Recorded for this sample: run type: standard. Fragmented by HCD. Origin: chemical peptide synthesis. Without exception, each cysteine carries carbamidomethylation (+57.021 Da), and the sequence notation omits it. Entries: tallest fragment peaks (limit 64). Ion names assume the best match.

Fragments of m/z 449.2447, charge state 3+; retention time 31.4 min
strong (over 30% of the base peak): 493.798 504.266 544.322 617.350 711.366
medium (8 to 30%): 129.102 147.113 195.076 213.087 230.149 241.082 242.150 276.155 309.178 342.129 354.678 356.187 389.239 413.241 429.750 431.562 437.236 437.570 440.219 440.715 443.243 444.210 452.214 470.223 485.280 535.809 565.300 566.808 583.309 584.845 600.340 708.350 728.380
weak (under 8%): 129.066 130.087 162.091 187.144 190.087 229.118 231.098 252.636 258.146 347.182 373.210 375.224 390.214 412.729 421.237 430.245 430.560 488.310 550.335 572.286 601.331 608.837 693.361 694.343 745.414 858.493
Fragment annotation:
147.113	y1
276.155	y2
389.239	y3
504.266	y4
252.636	y4^2
617.350	y5
309.178	y5^2
745.414	y6
373.210	y6^2
858.493	y7
429.750	y7^2
493.798	y8^2
544.322	y9^2
608.837	y10^2
129.102	y1-H2O
130.087	y1-NH3
258.146	y2-H2O
728.380	y6-NH3
421.237	y7-NH3^2
485.280	y8-NH3^2
535.809	y9-NH3^2
241.082	b2-H2O
342.129	b3-H2O
470.223	b4-H2O
583.309	b5-H2O
711.366	b6-H2O
356.187	b6-H2O^2
412.729	b7-H2O^2
231.098	a2
443.243	precursor-H2O^3
229.118	int(LD)
230.149	int(TK)
242.150	int(LQ)
Suggested sequence: EETKLQLDIEK
Assignment confidence: 0.99
PTMs: none
Chemical formula: C58H100N14O22
Calculated mass: 1344.7137 Da
Mass error: -1.0 ppm
Matched intensity: 70%
Measured neutral mass: 1344.712 Da
Residues whose order the peaks leave open: none